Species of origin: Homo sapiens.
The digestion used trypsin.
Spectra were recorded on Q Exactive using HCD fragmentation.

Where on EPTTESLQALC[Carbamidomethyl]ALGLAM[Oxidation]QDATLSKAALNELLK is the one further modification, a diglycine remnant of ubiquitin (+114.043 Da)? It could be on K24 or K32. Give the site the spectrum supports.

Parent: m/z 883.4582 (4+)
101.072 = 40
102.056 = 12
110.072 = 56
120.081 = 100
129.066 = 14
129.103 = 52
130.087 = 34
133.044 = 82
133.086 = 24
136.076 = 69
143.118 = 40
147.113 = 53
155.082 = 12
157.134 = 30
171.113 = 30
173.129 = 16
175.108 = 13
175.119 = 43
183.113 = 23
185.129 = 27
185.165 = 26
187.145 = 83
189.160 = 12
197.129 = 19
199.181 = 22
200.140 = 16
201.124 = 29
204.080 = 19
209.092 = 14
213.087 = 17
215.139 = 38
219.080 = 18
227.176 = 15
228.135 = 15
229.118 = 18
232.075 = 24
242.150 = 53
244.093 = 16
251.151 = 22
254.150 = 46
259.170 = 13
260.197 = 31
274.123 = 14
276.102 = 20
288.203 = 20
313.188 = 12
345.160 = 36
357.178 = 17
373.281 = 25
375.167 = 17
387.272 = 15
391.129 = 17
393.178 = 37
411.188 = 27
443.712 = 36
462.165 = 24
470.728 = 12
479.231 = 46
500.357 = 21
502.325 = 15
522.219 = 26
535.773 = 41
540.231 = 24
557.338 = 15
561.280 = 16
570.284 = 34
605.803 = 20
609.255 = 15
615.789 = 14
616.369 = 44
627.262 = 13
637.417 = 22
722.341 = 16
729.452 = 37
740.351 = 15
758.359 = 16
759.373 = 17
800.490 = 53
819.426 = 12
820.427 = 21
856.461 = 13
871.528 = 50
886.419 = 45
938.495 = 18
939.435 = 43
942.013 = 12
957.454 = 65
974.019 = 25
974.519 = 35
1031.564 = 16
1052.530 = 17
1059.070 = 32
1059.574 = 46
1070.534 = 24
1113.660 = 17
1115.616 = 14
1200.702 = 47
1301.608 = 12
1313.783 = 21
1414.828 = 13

The modification is assigned to K24: EPTTESLQALC[Carbamidomethyl]ALGLAM[Oxidation]QDATLSK[GG]AALNELLK. Compatible with y1 at 147.113, y3++ at 187.145 and y7 at 800.490: K24. Not compatible: K32.

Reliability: 99%
Peak assignments: 101.072 (immonium Q); 102.056 (a1); 129.103 (y1-H2O); 130.087 (y1-NH3); 133.044 (immonium C(cam)); 147.113 (y1); 187.145 (y3++); 209.092 (b2-H2O); 242.150 (int. ALG); 260.197 (y2); 313.188 (int. LQA); 345.160 (int. ALC[Carbamidomethyl]); 357.178 (int. LNE); 373.281 (y3); 391.129 (int. M[Oxidation]QD); 411.188 (b4-H2O); 462.165 (int. AM[Oxidation]QD); 502.325 (y4); 540.231 (b5-H2O); 557.338 (y9++); 616.369 (y5); 627.262 (b6-H2O); 729.452 (y6); 740.351 (b7-H2O); 758.359 (b7); 800.490 (y7); 856.461 (y15-NH3++); 871.528 (y8); 886.419 (b8); 938.495 (y16++); 942.013 (y17-CH4SO++); 957.454 (b9); 974.019 (y17++); 974.519 (y17++ M+1); 1052.530 (b10-H2O); 1059.070 (y19++); 1059.574 (y19++ M+1); 1070.534 (b10); 1113.660 (y9); 1115.616 (y20++); 1200.702 (y10); 1301.608 (b12); 1313.783 (y11); 1414.828 (y12)